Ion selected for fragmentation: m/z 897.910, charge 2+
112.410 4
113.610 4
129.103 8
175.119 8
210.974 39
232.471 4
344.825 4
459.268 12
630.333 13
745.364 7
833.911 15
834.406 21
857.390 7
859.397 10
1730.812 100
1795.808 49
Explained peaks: y1 at 175.12, y7 at 745.36, y8 at 859.40
Ranking: {"KGEM[Oxidation]VDM[Oxidation]INNGNGEVR": "60%"}

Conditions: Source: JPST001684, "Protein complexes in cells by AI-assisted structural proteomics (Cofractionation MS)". The sample was taken from Bacillus subtilis subsp. subtilis str. 168. Experimental condition: strain: 168. Digestion protease: trypsin. Acquisition instrument: Q Exactive.